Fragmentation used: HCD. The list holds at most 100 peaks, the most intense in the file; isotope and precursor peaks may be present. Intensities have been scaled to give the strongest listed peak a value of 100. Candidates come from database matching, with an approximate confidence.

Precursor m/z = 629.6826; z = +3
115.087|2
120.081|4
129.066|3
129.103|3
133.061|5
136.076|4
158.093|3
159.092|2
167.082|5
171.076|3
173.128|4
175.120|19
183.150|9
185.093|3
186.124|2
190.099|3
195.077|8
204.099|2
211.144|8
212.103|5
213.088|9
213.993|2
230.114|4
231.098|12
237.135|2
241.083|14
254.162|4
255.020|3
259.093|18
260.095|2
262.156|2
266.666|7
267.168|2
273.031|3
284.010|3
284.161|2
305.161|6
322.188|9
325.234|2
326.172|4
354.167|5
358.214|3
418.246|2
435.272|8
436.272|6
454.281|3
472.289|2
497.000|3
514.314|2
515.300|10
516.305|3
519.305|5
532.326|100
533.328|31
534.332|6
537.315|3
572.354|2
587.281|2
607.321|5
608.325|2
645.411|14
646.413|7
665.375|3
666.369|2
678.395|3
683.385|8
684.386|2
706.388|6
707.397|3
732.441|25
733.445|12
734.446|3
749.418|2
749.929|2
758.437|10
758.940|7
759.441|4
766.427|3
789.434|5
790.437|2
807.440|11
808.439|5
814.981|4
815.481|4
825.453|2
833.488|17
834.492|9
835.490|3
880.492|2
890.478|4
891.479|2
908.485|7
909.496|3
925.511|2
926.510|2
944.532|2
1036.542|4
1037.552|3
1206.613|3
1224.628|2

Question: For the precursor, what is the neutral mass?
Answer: Taking the proton mass 1.00728 off the m/z and then multiplying by 3 gives 1886.026 Da.

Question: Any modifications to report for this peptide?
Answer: None to report.

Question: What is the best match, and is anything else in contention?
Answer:
1. YVAYKVTTQTSLPLFR (secure, 99%)

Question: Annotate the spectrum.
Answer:
y_1 +R: 175.12
y_2 +F: 322.19
y_3 +L: 435.27
y_4 +P: 532.33
y_4^2+: 266.67
y_5 +L: 645.41
y_6 +S: 732.44
y_7 +T: 833.49
b_7: 825.45
y_1-NH3: 158.09
y_2-NH3: 305.16
y_3-NH3: 418.25
y_4-H2O: 514.31
y_4-NH3: 515.30
y_6-NH3^2+: 358.21
b_5-H2O: 607.32
b_6-H2O: 706.39
b_7-H2O: 807.44
b_8-H2O: 908.49
b_9-H2O: 1036.54
b_11-H2O: 1224.63
int LP-CO: 183.15
int LP: 211.14
int TQ-H2O: 212.10
int TQ: 230.11
imm. F: 120.08
imm. Y: 136.08
y_4^2+ M+1: 267.17
y_4-NH3 M+1: 516.31
y_4 M+1: 533.33
y_4 M+2: 534.33
b_5-H2O M+1: 608.33
y_5 M+1: 646.41
b_6-H2O M+1: 707.40
y_6 M+1: 733.45
y_6 M+2: 734.45
b_7-H2O M+1: 808.44
y_7 M+1: 834.49
y_7 M+2: 835.49
b_8-H2O M+1: 909.50
b_9-H2O M+1: 1037.55

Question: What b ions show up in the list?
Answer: b7.